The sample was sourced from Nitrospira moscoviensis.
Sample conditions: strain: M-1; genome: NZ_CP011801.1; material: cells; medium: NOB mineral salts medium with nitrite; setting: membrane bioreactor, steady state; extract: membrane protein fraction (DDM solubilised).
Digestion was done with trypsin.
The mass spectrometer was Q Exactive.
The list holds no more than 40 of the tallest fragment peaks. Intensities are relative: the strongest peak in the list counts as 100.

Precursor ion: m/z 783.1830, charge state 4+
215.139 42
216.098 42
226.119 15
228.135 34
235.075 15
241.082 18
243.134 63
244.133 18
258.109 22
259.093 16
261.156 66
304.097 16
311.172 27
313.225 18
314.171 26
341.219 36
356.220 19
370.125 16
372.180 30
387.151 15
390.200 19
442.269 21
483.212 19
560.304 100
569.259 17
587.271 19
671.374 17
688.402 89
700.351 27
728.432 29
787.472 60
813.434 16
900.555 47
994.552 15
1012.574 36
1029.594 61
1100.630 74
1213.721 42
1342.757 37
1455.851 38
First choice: LSQEELIKAIESM[Oxidation]SVLELAELVKGLENK, confident
Mods: oxidation on M13; Formula: C137H237N33O47S; Precursor mass error: +4.4 ppm; Explained intensity: 90%; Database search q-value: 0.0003; Protein: Multifunctional fusion protein (rplJL, A0A0K2G9H7); Protein positions: 186-213; Protein's organism: Nitrospira moscoviensis
Marked peaks:
215.139 42 internal EL-CO
216.098 42 internal SQ
226.119 15 ?
228.135 34 ?
235.075 15 internal SM[Oxidation]
241.082 18 internal EE-H2O
243.134 63 internal EL
244.133 18 y2-NH3
258.109 22 internal QE
259.093 16 internal EE
261.156 66 y2
304.097 16 ?
311.172 27 b3-H2O
313.225 18 internal IKA
314.171 26 internal AIE
341.219 36 ?
356.220 19 internal ELI
370.125 16 ?
372.180 30 y3-H2O
387.151 15 internal QEE
390.200 19 y3
442.269 21 y8-NH3²⁺
483.212 19 ?
560.304 100 y5
569.259 17 b5-H2O
587.271 19 b5
671.374 17 b12²⁺
688.402 89 y6
700.351 27 b6
728.432 29 y13²⁺
787.472 60 y7
813.434 16 b7
900.555 47 y8
994.552 15 b9-H2O
1012.574 36 b9
1029.594 61 y9
1100.630 74 y10
1213.721 42 y11
1342.757 37 y12
1455.851 38 y13